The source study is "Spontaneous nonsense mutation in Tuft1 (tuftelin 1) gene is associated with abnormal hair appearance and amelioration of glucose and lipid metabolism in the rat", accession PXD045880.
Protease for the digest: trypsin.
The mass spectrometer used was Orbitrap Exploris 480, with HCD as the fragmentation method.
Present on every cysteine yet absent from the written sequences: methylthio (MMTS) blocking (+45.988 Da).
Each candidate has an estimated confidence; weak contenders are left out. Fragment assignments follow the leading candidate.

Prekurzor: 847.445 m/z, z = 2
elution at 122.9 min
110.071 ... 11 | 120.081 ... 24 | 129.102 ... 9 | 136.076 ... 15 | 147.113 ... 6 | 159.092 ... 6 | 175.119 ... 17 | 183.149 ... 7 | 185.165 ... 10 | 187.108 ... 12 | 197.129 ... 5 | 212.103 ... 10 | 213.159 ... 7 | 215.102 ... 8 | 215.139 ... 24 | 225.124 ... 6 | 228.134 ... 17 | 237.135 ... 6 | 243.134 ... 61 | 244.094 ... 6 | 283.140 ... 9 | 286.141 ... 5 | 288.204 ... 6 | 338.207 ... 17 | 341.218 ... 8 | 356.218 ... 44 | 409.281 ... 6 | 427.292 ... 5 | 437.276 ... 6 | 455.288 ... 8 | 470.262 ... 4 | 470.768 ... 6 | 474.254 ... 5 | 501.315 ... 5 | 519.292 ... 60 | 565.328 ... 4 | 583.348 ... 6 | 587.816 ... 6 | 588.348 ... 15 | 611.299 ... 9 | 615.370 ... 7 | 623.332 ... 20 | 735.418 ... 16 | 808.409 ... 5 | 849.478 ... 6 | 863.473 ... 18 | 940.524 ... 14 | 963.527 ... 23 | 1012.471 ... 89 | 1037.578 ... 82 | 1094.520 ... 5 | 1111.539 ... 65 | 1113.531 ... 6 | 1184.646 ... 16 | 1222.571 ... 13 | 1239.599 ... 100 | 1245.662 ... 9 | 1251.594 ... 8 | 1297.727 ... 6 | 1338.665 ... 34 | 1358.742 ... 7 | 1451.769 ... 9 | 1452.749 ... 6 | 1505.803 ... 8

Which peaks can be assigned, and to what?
{"120.081": "F immonium", "175.119": "y1", "185.165": "int LV-CO", "213.159": "int LV", "215.139": "a2", "225.124": "b2-H2O", "228.134": "int VQ", "243.134": "b2", "288.204": "y2", "338.207": "b3-H2O", "341.218": "int LVQ", "356.218": "b3", "427.292": "a4", "437.276": "b4-H2O", "455.288": "b4", "501.315": "y4", "583.348": "b5", "588.348": "y5", "611.299": "y10-H2O(2+)", "735.418": "y6", "863.473": "y7", "1012.471": "y8", "1094.520": "y9-NH3", "1111.539": "y9", "1222.571": "y10-NH3", "1239.599": "y10", "1338.665": "y11"}

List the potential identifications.
#1 ELLVQVCQFSNVLR (0.99)

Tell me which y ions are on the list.
y1, y2, y4, y5, y6, y7, y8, y9, y10 and y11.